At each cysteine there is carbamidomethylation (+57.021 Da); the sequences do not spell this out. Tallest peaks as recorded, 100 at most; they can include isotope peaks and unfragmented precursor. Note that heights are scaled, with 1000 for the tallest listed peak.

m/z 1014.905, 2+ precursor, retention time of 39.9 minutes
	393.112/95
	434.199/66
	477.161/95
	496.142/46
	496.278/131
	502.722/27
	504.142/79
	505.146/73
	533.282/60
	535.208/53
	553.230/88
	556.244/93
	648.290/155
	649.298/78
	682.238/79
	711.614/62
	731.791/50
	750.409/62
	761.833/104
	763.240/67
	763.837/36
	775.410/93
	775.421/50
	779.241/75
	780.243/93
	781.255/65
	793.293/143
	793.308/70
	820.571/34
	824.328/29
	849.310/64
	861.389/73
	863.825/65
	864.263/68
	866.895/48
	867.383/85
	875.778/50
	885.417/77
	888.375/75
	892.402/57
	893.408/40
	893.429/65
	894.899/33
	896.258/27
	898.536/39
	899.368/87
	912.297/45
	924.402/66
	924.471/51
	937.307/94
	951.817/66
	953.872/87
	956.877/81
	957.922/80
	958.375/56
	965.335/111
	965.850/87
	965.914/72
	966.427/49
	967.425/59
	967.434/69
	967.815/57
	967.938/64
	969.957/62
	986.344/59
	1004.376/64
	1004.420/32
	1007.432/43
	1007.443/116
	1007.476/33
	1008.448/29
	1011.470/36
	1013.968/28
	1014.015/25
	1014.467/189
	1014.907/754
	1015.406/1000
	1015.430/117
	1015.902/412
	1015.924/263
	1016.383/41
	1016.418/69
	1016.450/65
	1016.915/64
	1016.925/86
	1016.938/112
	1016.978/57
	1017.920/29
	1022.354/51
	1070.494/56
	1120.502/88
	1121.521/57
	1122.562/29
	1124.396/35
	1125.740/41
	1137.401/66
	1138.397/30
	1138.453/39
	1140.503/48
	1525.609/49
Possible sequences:
- ES[Phospho]PQEEEIDPFDVDSGR: 90%
Modified residues: phosphorylation on S2; Chemical formula: C81H122N21O38P; Calculated mass: 2027.7997 Da; Share of listed intensity explained: 39%; Bond coverage: 7 of 16; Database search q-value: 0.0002; Observed mass: 2027.795 Da
Fragment assignments:
434.199  y4
504.142  b4-H2O
553.230  b5-H3PO4
648.290  y6
649.298  y6+i
780.243  b6
866.895  y15^2
892.402  y8
893.408  y8+i
924.402  b8-H3PO4
965.914  precursor-H3PO4^2
1004.376  b8-H2O
1007.443  y9
1008.448  y9+i
1014.907  precursor^2
1015.406  precursor^2+i
1015.902  precursor^2+2i
1022.354  b8
1120.502  y10
1137.401  b9
1138.397  b9+i

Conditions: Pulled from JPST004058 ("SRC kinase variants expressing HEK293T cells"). Sample source (organism): Homo sapiens. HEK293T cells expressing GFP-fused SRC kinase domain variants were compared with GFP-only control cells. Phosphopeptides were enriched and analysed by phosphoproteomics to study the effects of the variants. Recorded for this sample: strain: HEK293T; material: cell lysate; extract: TiO2 phosphopeptide enrichment. Enzymatic digestion was performed using trypsin.